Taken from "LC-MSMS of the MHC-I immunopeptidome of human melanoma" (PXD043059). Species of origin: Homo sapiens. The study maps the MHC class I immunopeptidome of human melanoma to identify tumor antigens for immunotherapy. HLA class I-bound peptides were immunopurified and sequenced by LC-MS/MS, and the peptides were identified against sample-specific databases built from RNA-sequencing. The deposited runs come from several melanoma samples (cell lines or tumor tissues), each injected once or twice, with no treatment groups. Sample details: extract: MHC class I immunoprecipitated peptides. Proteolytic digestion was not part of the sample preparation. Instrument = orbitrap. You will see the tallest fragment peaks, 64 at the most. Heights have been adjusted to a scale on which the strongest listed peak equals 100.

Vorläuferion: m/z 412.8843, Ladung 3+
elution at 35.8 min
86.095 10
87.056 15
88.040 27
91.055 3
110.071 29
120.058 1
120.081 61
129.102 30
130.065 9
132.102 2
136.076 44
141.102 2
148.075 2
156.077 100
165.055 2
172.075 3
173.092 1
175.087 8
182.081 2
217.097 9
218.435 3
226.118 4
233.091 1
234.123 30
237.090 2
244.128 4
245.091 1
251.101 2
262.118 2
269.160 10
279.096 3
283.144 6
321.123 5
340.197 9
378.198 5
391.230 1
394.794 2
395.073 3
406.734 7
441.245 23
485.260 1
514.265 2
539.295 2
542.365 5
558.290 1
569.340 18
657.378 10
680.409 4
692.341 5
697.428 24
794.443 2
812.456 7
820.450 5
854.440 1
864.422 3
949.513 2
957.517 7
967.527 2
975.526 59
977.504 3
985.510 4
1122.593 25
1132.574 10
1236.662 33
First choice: NFYDKKTAIH
Probability: 99%
PTMs: none
Formula: C57H85N15O16
Calculated monoisotopic mass: 1235.6299 Da
Precursor error: +1.0 ppm
Bond coverage: 9 of 9
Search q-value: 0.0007
Source protein: Cysteine--tRNA ligase, cytoplasmic (CARS1, P49589)
Taxon: Homo sapiens
Precursor neutral mass: 1235.631 Da
Identified fragments:
86.095 10 L/I immonium
87.056 15 a1+
88.040 27 D immonium
91.055 3 ?
110.071 29 H immonium
120.058 1 ?
120.081 61 F immonium
129.102 30 ?
130.065 9 ?
132.102 2 ?
136.076 44 Y immonium
141.102 2 ?
148.075 2 ?
156.077 100 y1+
165.055 2 ?
172.075 3 ?
173.092 1 TA internal
175.087 8 ?
182.081 2 ?
217.097 9 ?
218.435 3 ?
226.118 4 ?
233.091 1 ?
234.123 30 a2+
237.090 2 ?
244.128 4 DK internal
245.091 1 b2-NH3+
251.101 2 YD-CO internal
262.118 2 b2+
269.160 10 y2+
279.096 3 YD internal
283.144 6 ?
321.123 5 ?
340.197 9 y3+
378.198 5 ?
391.230 1 ?
394.794 2 ?
395.073 3 ?
406.734 7 y7++
441.245 23 y4+
485.260 1 ?
514.265 2 ?
539.295 2 ?
542.365 5 ?
558.290 1 ?
569.340 18 y5+
657.378 10 ?
680.409 4 y6-NH3+
692.341 5 ?
697.428 24 y6+
794.443 2 y7-H2O+
812.456 7 y7+
820.450 5 ?
854.440 1 ?
864.422 3 ?
949.513 2 ?
957.517 7 y8-H2O+
967.527 2 ?
975.526 59 y8+
977.504 3 ?
985.510 4 ?
1122.593 25 y9+
1132.574 10 ?
1236.662 33 ?